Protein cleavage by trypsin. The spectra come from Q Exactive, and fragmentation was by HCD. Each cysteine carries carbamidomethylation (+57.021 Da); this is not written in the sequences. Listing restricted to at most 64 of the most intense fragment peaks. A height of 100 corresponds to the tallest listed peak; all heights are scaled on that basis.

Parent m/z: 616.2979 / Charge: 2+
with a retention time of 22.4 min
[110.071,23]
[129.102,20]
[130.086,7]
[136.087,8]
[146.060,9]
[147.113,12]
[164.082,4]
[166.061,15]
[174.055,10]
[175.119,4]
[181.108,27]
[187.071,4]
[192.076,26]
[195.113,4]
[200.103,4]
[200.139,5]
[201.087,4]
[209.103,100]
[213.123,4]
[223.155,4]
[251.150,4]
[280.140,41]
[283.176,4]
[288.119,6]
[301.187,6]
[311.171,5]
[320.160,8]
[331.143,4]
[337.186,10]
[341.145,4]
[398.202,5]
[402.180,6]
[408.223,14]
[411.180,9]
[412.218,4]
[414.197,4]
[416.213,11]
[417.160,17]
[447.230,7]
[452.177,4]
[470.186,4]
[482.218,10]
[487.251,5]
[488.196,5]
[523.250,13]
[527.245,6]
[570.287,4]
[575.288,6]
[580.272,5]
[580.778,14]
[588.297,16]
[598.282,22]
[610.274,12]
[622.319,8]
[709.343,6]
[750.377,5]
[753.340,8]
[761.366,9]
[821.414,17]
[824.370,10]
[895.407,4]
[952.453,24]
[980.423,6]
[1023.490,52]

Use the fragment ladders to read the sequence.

The precursor's neutral mass is 1230.581 Da, given m/z 616.2979 and charge 2+.

From the C-terminus, the y series, with water plus one proton (19.018) as its origin:
y1 147.113: +128.095 = K
y2 337.186: +190.073 = W(+3.99)
y3 408.223: +71.037 = A
y4 523.250: +115.027 = D
y5 622.319: +99.069 = V
y6 750.377: +128.058 = Q
y7 821.414: +71.037 = A
y8 952.453: +131.039 = M
y9 1023.490: +71.037 = A
MH+ minus the last y ion: 208.10 = a gap, perhaps A + H

b series from the N-terminal end, starting value H+ (1.007):
b2 209.103: +208.096 = a gap, perhaps A + H
b3 280.140: +71.037 = A
b4 411.180: +131.040 = M
b5 482.218: +71.038 = A
b6 610.274: +128.056 = Q
b7 709.343: +99.069 = V
b8 824.370: +115.027 = D
b9 895.407: +71.037 = A
Delta (MH+ - H2O - last b): 318.17 = an unassigned stretch

Partial sequence: <208.096>AMAQVDAW[Trp->Kynurenin]K.

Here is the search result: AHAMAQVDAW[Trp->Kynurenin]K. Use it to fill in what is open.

AH accounts for the 208.096 gap (calc. 208.096).
Total: 1230.582 Da calculated, 1230.581 Da from the precursor.

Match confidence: 0.90
Identified fragments: b2 209.103, y9 1023.490, b3 280.140, a2 181.108, y8 952.453, immonium H 110.071, y1-H2O 129.102, y7 821.414, y10^2 580.778, y3 408.223, y4 523.250, y1 147.113, b6 610.274, b8 824.370, y2 337.186, b5 482.218, b4 411.180, y5 622.319, y2-NH3 320.160, y1-NH3 130.086, b7 709.343, int(AMAQ) 402.180, y6 750.377, b9 895.407, int(DA) 187.071, int(AQ) 200.103, int(AQVD) 414.197, int(MAQ) 331.143